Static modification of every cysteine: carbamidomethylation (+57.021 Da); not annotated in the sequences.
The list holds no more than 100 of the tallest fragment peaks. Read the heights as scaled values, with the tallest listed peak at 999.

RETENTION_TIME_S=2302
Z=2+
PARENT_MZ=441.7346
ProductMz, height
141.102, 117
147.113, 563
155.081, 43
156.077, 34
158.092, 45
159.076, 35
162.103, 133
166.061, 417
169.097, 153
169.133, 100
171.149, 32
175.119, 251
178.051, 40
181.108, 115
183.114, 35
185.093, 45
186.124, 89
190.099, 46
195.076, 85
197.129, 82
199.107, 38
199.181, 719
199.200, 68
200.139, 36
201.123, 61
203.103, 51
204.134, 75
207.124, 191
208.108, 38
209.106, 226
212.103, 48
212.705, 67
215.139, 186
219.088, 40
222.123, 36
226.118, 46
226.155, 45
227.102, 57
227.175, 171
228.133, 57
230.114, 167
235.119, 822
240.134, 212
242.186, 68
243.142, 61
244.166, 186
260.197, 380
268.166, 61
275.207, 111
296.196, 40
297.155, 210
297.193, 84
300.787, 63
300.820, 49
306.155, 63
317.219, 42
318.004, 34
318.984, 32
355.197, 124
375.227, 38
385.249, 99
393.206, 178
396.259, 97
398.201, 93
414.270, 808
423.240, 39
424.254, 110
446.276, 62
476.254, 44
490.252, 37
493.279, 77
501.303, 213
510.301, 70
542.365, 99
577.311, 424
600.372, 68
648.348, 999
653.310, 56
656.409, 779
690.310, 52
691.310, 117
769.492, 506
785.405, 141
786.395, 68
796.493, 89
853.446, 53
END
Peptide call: PHAMASLR
Match probability: 0.98
Formula: C37H63N13O10S
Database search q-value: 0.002
Protein: All-trans-retinol 13,14-reductase (Retsat, Q8VHE9)
Residues: 545-552
Species: Rattus norvegicus
Observed mass: 881.455 Da
Cleavage: one end was not made by the enzyme
Ions assigned: 648.348 is y6, 235.119 is b2, 577.311 is y5, 175.119 is y1, 207.124 is a2, 393.206 is y7++, 785.405 is y7, 306.155 is b3, 446.276 is y4, 158.092 is y1-NH3

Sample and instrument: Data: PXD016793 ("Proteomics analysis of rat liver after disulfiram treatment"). Taxon: Rattus norvegicus. The protein sample was treated with trypsin for digestion. MS instrument: Q Exactive | fragmentation: HCD.